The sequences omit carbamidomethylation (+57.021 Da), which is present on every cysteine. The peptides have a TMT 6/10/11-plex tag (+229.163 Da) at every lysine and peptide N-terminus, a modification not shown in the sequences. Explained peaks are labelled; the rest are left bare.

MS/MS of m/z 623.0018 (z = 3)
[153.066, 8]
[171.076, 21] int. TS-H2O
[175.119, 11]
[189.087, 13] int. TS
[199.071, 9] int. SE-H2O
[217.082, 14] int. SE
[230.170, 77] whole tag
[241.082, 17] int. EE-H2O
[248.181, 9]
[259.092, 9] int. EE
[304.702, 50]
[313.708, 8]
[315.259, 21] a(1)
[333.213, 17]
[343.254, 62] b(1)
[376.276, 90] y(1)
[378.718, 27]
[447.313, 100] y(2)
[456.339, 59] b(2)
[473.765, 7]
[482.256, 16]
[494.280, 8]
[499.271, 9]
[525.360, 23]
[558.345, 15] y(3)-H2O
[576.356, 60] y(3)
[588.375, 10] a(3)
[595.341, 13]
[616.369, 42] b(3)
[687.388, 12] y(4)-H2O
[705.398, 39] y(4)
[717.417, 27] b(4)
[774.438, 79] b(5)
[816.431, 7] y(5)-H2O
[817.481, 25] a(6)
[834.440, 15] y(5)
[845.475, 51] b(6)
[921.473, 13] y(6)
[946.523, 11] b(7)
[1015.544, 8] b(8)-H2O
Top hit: IICTGATSEEEAK
Confidence in the match: 99%
Alternative assignments: nothing close
Error: +1.4 ppm
Explained intensity: 81%
Cleavages seen: 12 of 12
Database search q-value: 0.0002
Residues the ladder does not order: none

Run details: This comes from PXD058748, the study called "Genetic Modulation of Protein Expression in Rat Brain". The sample was sourced from Rattus norvegicus. Experimental condition: material: whole brain. The proteins were cleaved with trypsin. Instrument: Orbitrap Fusion, HCD.